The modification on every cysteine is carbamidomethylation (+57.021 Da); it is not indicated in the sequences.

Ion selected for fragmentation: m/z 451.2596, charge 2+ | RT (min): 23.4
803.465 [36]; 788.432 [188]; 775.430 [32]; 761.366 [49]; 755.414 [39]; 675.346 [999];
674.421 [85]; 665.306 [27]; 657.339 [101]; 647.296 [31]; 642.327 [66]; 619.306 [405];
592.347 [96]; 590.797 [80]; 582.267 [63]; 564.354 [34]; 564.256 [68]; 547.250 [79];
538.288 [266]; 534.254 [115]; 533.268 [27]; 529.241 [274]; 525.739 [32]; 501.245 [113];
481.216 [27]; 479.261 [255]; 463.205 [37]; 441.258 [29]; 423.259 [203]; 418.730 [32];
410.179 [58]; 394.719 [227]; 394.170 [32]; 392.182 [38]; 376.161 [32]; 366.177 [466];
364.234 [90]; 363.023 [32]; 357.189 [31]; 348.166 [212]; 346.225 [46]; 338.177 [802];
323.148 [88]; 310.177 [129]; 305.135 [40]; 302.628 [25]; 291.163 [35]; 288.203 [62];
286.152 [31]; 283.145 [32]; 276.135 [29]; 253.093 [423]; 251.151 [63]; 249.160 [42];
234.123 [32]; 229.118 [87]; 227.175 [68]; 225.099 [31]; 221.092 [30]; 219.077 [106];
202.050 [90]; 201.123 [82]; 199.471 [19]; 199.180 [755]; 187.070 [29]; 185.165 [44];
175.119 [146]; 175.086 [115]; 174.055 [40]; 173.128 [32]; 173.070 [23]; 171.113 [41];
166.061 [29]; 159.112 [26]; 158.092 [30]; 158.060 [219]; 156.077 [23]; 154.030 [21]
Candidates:
#1 LIHDLYK (98%)
Chemical formula: C43H68N10O11; Monoisotopic mass: 900.5069 Da; Error: -2.5 ppm; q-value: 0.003; Precursor neutral mass: 900.505 Da; Residues the ladder does not order: none
Annotation: a2 199.18, int DL-CO 201.12, int HD-CO 225.10, b2 227.18, int DL 229.12, int IH 251.15, int HD 253.09, y2 310.18, y5(2+) 338.18, b3-H2O 346.23, b3 364.23, int IHD 366.18, int DLY 392.18, y6(2+) 394.72, y3 423.26, b4 479.26, int HDLY 529.24, y4 538.29, a5 564.35, b5 592.35, y5-H2O 657.34, y5 675.35, b6 755.41, y6 788.43

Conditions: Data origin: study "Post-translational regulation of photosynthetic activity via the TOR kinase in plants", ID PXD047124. This sample is of Nicotiana benthamiana origin. The sample: material: leaf; treatment: biotin labelling; time: 2 h; extract: streptavidin enrichment of biotinylated proteins. Proteins were digested with trypsin. Fragmentation by HCD; spectra measured on Q Exactive.